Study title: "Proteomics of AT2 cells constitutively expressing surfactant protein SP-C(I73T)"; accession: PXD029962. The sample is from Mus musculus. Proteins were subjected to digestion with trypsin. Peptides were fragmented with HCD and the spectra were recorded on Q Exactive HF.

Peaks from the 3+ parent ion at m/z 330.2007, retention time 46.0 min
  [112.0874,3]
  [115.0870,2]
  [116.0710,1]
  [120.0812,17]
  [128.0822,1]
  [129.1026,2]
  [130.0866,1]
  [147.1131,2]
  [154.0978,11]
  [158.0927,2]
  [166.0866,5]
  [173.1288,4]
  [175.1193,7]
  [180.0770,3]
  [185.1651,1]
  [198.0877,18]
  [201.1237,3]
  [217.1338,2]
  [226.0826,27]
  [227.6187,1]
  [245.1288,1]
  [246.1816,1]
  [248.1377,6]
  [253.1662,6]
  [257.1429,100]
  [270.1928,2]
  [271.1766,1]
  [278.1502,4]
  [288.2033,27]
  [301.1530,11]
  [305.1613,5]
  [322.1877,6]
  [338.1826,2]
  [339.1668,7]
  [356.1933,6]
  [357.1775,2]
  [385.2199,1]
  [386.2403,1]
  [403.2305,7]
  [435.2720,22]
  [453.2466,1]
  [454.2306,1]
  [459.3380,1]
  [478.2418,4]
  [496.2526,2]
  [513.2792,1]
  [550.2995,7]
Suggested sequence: PFLDIQKK (tentative, 45%)
Measured neutral mass: 987.580 Da
Annotation: immonium F at 120.0812, y1-18 at 129.1026, y1-17 at 130.0866, y1 at 147.1131, a2 at 217.1338, b2 at 245.1288, y3-17 at 386.2403